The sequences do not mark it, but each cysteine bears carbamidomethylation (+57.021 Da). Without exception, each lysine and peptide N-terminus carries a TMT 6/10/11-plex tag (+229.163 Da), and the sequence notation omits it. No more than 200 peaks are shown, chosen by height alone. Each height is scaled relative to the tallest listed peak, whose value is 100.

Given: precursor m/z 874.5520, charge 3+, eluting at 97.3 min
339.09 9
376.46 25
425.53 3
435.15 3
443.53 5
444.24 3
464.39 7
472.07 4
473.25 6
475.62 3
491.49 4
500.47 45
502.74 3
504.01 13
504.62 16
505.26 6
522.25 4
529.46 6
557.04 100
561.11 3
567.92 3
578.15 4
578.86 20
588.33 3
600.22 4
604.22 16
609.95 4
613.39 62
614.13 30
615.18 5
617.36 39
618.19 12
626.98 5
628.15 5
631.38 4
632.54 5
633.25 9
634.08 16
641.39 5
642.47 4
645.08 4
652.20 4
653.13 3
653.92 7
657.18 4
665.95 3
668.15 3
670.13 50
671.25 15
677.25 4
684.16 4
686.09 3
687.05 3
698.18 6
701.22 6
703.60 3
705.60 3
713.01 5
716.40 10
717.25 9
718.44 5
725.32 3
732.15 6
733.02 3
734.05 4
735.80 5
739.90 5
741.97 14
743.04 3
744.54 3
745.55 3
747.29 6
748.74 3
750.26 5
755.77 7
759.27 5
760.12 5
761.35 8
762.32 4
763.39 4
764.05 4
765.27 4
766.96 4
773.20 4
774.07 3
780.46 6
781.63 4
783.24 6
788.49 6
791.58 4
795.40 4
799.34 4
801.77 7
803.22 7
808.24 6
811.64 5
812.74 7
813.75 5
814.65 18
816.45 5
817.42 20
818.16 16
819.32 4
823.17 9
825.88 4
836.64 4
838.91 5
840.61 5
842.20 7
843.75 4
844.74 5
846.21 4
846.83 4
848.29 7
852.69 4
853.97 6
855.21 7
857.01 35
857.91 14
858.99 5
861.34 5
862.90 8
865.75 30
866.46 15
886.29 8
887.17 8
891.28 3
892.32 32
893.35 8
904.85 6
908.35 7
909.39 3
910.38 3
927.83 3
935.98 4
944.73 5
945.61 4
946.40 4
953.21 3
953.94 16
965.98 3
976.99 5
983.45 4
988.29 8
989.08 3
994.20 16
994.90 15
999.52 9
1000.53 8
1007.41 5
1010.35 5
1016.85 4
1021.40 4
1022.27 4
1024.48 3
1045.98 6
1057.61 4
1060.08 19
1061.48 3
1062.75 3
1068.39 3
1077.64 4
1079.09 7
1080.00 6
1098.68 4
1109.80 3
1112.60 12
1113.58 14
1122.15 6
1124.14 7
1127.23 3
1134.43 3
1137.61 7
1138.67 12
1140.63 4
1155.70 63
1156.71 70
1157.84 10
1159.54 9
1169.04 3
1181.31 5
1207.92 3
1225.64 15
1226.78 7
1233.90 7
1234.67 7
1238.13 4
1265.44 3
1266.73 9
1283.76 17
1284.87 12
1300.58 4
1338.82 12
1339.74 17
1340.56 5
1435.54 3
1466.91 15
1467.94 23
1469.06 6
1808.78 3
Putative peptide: QISQSILLLLQPLQTVIQK, probability 0.99
PTMs: only the fixed ones
Chemical formula: C115[13C]8H215N27[15N]2O32
Precursor error: +1.7 ppm
Matched intensity: 34%
Bonds covered: 11 of 18
Protein match: Glomulin (GLMN, Q92990)
Organism: Homo sapiens
Order taken from the database: Q1-I6, P12-Q14
Assignments:
376.46: y1
500.47: b7++
557.04: b8++
613.39: b9++
617.36: y3
618.19: y3 isotope
670.13: b10++
716.40: y4
817.42: y5
886.29: b6
953.94: b15++
994.20: b16-H2O++
999.52: b7
1000.53: b7 isotope
1060.08: b17++
1112.60: b8
1138.67: y8-NH3
1155.70: y8
1225.64: b9
1226.78: b9 isotope
1266.73: y9-NH3
1283.76: y9
1284.87: y9 isotope
1338.82: b10
1466.91: b11

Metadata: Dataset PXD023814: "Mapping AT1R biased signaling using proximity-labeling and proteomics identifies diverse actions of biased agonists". Material from Homo sapiens was analysed. Conditions of this sample: material: cells (streptavidin-enriched proximity-labeled proteins); genotype: doxycycline-inducible AT1R-APEX overexpression; extract: biotin-streptavidin enrichment; method: TMT multiplexed labeling, Orbitrap. Proteolysis was carried out with trypsin. Fragmentation used: CID. Fragment masses are of low resolution, good to about 0.5 m/z.